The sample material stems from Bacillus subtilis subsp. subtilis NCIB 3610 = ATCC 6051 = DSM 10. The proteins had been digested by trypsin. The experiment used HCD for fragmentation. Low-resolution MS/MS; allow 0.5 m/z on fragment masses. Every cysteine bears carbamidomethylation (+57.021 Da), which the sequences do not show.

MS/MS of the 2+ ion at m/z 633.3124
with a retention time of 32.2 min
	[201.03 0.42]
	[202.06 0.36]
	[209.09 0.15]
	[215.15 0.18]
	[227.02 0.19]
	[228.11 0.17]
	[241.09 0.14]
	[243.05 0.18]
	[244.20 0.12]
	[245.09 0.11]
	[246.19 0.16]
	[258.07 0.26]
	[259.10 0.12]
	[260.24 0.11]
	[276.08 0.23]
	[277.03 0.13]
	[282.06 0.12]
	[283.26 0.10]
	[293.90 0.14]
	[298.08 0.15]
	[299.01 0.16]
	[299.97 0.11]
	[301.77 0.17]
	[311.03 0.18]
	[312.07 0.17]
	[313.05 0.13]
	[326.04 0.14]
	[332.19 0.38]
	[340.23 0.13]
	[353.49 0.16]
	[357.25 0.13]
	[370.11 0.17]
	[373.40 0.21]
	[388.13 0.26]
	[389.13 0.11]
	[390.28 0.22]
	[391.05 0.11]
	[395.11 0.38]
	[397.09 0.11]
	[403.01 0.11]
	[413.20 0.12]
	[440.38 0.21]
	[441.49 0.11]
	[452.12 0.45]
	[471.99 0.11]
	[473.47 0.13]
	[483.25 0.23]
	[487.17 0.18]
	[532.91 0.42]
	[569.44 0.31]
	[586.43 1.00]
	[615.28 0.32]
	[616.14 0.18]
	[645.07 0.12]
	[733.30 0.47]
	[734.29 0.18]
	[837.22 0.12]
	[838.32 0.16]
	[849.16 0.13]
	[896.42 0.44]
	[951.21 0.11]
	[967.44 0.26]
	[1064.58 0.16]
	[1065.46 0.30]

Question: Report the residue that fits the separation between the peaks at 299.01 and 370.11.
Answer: Between the peaks lies a gap of 71.10, matching alanine (A), for which the residue mass is 71.04.

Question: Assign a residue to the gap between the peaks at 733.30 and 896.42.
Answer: It works out to 163.12, which fits tyrosine (Y) (residue mass 163.06).

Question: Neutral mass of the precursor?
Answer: That works out to 1264.610 Da: (m/z − 1.00728) × 2.

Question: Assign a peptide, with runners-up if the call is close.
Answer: SNPAYFPVNEK
Confidence: secure

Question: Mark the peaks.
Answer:
  258.07 y2-H2O
  276.08 y2
  282.06 b3-NH3
  299.01 b3
  370.11 b4
  390.28 y3
  532.91 y9(2+)
  586.43 y5
  733.30 y6
  734.29 y6+i
  896.42 y7
  967.44 y8
  1064.58 y9